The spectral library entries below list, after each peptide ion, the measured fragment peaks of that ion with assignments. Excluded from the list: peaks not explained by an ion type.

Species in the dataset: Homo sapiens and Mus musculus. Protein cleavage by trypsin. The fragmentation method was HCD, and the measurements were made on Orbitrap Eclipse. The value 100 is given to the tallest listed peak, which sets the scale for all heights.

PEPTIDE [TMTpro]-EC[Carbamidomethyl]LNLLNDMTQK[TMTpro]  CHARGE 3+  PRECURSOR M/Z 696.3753
228.13[7.8%] "int. LN"|230.08[8.8%] "int. ND"|305.21[22.8%] "tag ion"|343.16[5.2%] "int. LND"|434.26[24.8%] "b1"|451.32[75.2%] "y1"|561.37[3.1%] "y2-H2O"|562.35[12.4%] "y2-NH3"|566.29[5.2%] "a2"|579.38[21.8%] "y2"|
594.29[52.1%] "b2"|679.38[9.1%] "a3"|680.43[25.8%] "y3"|707.37[32.0%] "b3"|793.42[11.9%] "a4"|811.47[6.7%] "y4"|821.41[100.0%] "b4"|906.50[9.4%] "a5"|926.49[4.9%] "y5"|934.50[32.2%] "b5"|
1040.54[7.1%] "y6"|1047.58[6.3%] "b6"|1276.65[3.7%] "b8"
Assignment confidence: almost certain

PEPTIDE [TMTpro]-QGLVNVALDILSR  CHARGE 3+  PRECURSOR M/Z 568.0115
175.12[13.0%] "y1"|245.12[11.0%] "y2-NH3"|262.15[8.8%] "y2"|305.21[49.3%] "tag ion"|375.24[9.7%] "y3"|433.27[26.3%] "b1"|488.32[42.9%] "y4"|490.29[80.4%] "b2"|575.38[35.7%] "a3"|603.35[25.0%] "y5"|
603.38[100.0%] "b3"|702.45[30.9%] "b4"|716.43[34.5%] "y6"|787.47[49.0%] "y7"|816.49[46.9%] "b5"|886.53[9.5%] "y8"|1000.58[17.5%] "y9"
Assignment confidence: almost certain